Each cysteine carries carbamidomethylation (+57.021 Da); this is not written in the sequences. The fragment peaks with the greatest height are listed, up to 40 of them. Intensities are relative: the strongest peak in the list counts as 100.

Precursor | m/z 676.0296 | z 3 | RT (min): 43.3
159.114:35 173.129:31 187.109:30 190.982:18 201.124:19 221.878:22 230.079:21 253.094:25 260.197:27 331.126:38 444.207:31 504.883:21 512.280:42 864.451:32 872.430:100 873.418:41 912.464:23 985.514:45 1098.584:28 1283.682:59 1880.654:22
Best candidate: VSLTNDIGQLLSCIHDIK, good, 90%
PTMs: only the fixed ones; Elemental formula: C87H148N24O29S; Matched intensity: 75%; Backbone bonds with an ion: 7 of 17; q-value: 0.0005; Precursor neutral mass: 2025.067 Da; Order taken from the database: V1-S2, L3-I7, G8-Q9, S12-I14, H15-D16, I17-K18
Peak labels:
159.114 a_2
173.129 int SL-CO
187.109 b_2
201.124 int SL
230.079 int ND
253.094 int HD
260.197 y_2
331.126 int TND
444.207 int LTND
512.280 y_4
872.430 y_7
985.514 y_8
1098.584 y_9
1283.682 y_11

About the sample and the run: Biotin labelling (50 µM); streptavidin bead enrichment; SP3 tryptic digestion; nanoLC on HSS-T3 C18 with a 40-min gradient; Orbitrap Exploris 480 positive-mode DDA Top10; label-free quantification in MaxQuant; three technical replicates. Experimental condition: organism: Plasmodium falciparum; strain: NF54; extract: streptavidin pull-down of biotinylated proteins; method: nanoLC-MS/MS Orbitrap Exploris 480 DDA positive mode. Peptides were generated by digestion with trypsin. Tandem mass spectra were obtained by HCD.